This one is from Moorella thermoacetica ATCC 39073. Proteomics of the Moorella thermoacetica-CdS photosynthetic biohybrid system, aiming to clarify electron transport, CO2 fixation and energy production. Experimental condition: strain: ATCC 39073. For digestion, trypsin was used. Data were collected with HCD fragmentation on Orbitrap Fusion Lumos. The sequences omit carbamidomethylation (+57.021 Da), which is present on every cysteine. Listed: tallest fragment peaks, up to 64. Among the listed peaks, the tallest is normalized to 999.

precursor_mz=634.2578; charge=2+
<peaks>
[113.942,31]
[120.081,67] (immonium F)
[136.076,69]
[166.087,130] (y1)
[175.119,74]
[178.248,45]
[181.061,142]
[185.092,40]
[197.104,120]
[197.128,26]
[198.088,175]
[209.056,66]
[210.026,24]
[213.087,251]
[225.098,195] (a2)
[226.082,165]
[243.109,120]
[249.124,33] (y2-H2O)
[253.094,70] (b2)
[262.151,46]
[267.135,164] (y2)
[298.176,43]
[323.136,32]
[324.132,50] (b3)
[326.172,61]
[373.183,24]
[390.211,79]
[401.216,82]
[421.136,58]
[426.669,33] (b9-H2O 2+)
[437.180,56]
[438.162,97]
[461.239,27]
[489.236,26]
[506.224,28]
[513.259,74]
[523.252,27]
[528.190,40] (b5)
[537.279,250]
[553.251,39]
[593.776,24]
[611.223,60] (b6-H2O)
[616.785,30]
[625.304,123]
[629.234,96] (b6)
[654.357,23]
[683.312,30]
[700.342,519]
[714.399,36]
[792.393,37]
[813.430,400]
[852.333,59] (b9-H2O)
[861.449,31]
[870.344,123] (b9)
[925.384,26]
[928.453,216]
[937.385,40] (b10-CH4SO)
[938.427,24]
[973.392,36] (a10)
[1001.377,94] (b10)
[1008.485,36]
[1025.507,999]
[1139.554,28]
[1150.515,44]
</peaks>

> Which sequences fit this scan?
DHAGM(ox)TPSGMTF
Probability: 0.99

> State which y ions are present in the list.
y1 and y2.

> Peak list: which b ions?
b2, b3, b5, b6, b9 and b10.